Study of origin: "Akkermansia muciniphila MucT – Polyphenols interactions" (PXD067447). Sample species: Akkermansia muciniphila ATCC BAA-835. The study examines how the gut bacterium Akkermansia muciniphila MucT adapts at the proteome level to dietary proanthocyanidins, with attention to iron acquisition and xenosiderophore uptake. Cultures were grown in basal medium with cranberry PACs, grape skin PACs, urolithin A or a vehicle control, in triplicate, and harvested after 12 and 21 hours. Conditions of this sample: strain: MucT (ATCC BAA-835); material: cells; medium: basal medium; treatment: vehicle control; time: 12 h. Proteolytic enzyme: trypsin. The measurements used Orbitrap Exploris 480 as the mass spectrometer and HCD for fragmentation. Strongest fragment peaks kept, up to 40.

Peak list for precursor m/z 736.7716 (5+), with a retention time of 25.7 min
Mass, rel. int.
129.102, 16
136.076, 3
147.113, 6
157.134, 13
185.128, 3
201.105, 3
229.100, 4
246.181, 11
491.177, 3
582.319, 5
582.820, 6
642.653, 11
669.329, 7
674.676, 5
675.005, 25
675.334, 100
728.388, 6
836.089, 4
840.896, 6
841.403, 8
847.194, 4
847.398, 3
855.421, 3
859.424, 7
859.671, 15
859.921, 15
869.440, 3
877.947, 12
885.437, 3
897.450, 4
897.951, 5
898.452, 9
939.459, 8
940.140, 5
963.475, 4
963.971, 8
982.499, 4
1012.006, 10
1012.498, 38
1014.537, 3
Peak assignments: {"y1 +K": 147.11, "y2 +V": 246.18, "y16²⁺": 963.48, "y16³⁺": 642.65, "b14²⁺": 877.95, "b21³⁺": 836.09, "b23³⁺ +FY": 939.46, "y1-H2O": 129.10, "b14-NH3²⁺": 869.44, "immonium Y": 136.08, "y16²⁺ iso1": 963.97}
Suggested sequence: RSLNGQWKFHWAKDPQSRPADFYKPDYDVK (60%)